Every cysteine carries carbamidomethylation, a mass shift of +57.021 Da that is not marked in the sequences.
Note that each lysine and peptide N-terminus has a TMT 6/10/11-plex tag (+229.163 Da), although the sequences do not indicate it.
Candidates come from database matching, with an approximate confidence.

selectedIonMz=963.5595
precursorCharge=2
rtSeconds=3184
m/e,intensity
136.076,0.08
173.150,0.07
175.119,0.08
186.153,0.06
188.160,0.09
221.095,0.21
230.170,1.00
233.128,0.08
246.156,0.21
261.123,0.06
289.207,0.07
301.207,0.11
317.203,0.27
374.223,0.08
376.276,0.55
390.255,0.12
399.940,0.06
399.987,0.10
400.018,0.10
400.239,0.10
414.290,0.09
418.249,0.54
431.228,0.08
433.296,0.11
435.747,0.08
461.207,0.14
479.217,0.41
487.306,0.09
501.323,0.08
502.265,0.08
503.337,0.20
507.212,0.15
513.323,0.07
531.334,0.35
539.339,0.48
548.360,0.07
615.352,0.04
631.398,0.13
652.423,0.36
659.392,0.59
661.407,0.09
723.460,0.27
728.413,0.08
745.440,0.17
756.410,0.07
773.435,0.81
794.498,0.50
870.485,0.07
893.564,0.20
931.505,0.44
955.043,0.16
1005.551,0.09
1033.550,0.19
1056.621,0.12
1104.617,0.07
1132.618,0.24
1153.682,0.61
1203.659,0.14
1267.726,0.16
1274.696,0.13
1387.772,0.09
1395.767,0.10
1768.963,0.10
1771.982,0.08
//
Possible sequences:
* STIQNPYVAALYK [0.99]
Modified residues: only the fixed ones; Monoisotopic mass: 1925.1028 Da; Intensity explained: 74%; Precursor neutral mass: 1925.104 Da; Stretches of unproven order: none
What each peak is:
136.08 → immonium Y
230.17 → tag ion
233.13 → int. PY-CO
261.12 → int. PY
289.21 → a(1)
317.20 → b(1)
376.28 → y(1)
390.26 → a(2)
400.24 → b(2)-H2O
418.25 → b(2)
431.23 → int. PYVA
502.27 → int. PYVAA
503.34 → a(3)
513.32 → b(3)-H2O
531.33 → b(3)
539.34 → y(2)
615.35 → int. PYVAAL
631.40 → a(4)
652.42 → y(3)
659.39 → b(4)
723.46 → y(4)
745.44 → a(5)
756.41 → b(5)-NH3
773.44 → b(5)
794.50 → y(5)
870.49 → b(6)
893.56 → y(6)
955.04 → p-NH3++
1005.55 → a(7)
1033.55 → b(7)
1056.62 → y(7)
1132.62 → b(8)
1153.68 → y(8)
1203.66 → b(9)
1267.73 → y(9)
1274.70 → b(10)
1387.77 → b(11)

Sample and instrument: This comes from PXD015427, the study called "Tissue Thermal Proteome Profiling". The sample was taken from Rattus norvegicus. The enzyme used for digestion was trypsin. The mass spectrometer used was Q Exactive, with HCD as the fragmentation method.